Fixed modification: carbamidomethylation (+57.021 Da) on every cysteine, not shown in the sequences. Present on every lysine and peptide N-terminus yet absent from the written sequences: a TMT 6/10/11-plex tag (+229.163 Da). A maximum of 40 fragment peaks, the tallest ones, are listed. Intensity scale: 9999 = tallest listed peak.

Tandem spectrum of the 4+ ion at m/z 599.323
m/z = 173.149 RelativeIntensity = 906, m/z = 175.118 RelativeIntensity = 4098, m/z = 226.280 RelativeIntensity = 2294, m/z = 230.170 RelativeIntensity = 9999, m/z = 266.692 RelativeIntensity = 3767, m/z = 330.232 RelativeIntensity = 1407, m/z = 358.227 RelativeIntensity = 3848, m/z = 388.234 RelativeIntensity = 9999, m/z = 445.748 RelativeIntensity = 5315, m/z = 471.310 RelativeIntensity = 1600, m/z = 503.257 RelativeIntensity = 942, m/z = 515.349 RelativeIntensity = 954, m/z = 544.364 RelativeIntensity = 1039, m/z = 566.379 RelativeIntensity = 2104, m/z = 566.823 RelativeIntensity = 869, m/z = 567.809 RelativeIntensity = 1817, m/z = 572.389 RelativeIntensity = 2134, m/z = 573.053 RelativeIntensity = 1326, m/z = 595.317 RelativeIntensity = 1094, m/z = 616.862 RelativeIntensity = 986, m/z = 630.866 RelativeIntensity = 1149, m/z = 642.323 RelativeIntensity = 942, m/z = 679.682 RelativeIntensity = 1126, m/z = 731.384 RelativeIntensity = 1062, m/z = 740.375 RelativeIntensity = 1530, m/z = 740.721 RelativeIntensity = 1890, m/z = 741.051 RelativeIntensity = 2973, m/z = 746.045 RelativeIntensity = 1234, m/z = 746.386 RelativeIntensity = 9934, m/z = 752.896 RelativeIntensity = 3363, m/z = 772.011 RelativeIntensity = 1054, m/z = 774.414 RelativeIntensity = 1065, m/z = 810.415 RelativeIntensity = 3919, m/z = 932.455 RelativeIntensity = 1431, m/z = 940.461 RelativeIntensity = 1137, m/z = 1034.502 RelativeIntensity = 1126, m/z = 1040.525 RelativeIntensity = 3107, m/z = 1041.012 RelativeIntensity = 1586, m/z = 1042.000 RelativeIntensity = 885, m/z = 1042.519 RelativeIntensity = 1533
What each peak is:
m/z 230.170: whole tag
m/z 388.234: y4^2
m/z 445.748: y5^2
m/z 175.118: y1
m/z 810.415: b10^2
m/z 358.227: b1
m/z 266.692: y2^2
m/z 752.896: b9^2
m/z 741.051: b13^3 13C
m/z 740.721: b13^3
m/z 471.310: b2
m/z 330.232: a1
m/z 630.866: b7^2
m/z 679.682: y13^3
m/z 774.414: b5
m/z 515.349: y2-17
m/z 503.257: y6^2
What it could be:
1. QISSEKEEDDNEKR [0.99]
Modifications: only the fixed ones
Elemental formula: C91[13C]12H171N24[15N]3O37
Theoretical neutral mass: 2393.2643 Da
Matched intensity: 58%
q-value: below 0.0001
Order not shown by the fragments: S3-E5, K6-E7, N11-E12

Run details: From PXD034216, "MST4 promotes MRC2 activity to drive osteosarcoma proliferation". Sample origin: Homo sapiens. The sample: strain: SaOS-2; material: osteosarcoma cells; tmt mix: MST4 overexpression and empty vector control, three replicates each. Protein cleavage by trypsin. Which instrument and fragmentation? Orbitrap Fusion and HCD.